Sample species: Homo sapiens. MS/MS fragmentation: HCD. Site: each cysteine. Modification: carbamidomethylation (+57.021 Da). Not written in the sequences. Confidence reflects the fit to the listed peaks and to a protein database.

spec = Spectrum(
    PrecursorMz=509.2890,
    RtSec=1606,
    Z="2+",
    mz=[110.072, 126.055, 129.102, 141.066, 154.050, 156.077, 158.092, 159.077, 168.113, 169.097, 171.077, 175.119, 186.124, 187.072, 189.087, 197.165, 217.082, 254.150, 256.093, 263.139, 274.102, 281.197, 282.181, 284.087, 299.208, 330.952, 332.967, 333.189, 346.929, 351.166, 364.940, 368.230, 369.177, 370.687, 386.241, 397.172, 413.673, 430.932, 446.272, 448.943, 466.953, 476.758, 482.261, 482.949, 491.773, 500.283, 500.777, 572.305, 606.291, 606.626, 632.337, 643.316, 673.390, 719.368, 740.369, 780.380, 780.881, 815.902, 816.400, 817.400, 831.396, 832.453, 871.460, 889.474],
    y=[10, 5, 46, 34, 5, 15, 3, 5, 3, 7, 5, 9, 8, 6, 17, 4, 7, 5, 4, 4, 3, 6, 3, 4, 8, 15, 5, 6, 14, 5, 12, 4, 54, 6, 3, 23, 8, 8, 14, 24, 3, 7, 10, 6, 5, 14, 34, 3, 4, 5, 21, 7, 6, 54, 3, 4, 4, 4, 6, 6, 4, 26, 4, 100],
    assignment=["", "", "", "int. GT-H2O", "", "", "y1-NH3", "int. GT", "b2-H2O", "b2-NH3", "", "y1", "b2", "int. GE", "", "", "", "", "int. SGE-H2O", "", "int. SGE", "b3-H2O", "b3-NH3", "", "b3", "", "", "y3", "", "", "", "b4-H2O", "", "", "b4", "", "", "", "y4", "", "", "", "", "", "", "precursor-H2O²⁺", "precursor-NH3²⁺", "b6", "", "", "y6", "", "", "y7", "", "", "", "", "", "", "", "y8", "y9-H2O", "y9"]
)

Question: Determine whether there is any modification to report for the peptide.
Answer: No.

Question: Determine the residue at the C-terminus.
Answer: Arginine, R.

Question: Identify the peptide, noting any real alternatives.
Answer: {"KGLSGELGTR": "99%"}